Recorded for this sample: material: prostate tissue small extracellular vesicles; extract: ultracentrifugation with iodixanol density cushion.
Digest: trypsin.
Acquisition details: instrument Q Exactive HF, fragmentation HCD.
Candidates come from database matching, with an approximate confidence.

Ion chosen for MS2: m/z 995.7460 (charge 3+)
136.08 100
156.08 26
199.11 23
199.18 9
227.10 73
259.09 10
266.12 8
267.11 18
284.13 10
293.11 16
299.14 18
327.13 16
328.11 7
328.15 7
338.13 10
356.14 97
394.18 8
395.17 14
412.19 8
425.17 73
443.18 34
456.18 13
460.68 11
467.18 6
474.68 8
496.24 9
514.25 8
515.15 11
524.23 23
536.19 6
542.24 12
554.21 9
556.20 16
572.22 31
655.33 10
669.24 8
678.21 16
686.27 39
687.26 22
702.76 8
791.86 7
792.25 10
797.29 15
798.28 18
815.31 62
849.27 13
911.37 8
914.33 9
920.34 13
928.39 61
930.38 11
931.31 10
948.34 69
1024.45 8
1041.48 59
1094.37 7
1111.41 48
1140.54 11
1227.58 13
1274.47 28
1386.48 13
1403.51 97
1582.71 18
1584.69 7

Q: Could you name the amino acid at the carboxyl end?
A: Histidine, written H.

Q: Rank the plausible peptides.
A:
1. C(cam)GC(cam)HYNGVYYEPEESVLIENC(cam)QQH, probability 99%

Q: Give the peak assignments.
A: {"136.08": "imm. Y", "156.08": "y1", "199.11": "internal EP-CO", "227.10": "internal EP", "259.09": "internal EE", "266.12": "y2-H2O", "267.11": "y2-NH3", "284.13": "y2", "293.11": "internal YE", "299.14": "internal YY-CO", "327.13": "internal YY", "338.13": "internal EPE-H2O", "356.14": "internal EPE", "394.18": "y3-H2O", "395.17": "y3-NH3", "412.19": "y3", "443.18": "internal PEES", "456.18": "internal YYE", "474.68": "b8++", "515.15": "b4", "542.24": "internal PEESV", "556.20": "b9++", "572.22": "y4", "655.33": "internal PEESVL", "669.24": "y5-NH3", "678.21": "b5", "686.27": "y5", "791.86": "y13++", "792.25": "b6", "797.29": "y6-H2O", "798.28": "y6-NH3", "815.31": "y6", "849.27": "b7", "911.37": "y7-NH3", "914.33": "b15-H2O++", "920.34": "a8", "928.39": "y7", "931.31": "b8-NH3", "948.34": "b8", "1024.45": "y8-NH3", "1041.48": "y8", "1094.37": "b9-NH3", "1111.41": "b9", "1140.54": "y9", "1227.58": "y10", "1274.47": "b10", "1386.48": "b11-NH3", "1403.51": "b11", "1582.71": "y13"}

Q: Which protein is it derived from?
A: Mucin-2 (Fcgbpl1, E9PVG8), residues 1164 to 1187.

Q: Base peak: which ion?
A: The signal at m/z 136.08 corresponds to imm. Y, namely the immonium ion of tyrosine.

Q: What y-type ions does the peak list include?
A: y1, y2, y3, y4, y5, y6, y7, y8, y9, y10 and y13.

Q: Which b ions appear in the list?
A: b4, b5, b6, b7, b8, b9, b10 and b11.